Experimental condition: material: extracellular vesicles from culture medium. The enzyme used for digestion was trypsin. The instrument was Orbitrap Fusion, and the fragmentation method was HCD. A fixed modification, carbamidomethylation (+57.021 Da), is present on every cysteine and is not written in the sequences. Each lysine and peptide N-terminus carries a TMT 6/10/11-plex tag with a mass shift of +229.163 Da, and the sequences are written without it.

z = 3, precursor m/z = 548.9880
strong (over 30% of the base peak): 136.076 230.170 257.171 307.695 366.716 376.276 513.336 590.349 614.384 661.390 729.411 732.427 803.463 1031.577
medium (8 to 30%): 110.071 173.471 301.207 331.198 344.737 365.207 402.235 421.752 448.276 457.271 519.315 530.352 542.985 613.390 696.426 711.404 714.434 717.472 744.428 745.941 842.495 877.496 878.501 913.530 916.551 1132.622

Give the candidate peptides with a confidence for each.
AFAAAAALDTHK
Confidence: confident, 99%

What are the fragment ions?
110.071 immonium H
230.170 tag ion
257.171 y2²⁺
301.207 b1
307.695 y3²⁺
365.207 y4²⁺
376.276 y1
421.752 y5²⁺
448.276 b2
457.271 y6²⁺
513.336 y2
519.315 b3
542.985 parent-H2O³⁺
590.349 b4
614.384 y3
661.390 b5
711.404 y4-H2O
729.411 y4
732.427 b6
803.463 b7
842.495 y5
913.530 y6
916.551 b8
1031.577 b9
1132.622 b10

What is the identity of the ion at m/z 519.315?
That's b3 at m/z 519.315, in other words the first 3 residues (AFA), charge 1+.

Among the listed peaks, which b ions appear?
b1, b2, b3, b4, b5, b6, b7, b8, b9 and b10.

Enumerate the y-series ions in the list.
y1, y2, y3, y4, y5 and y6.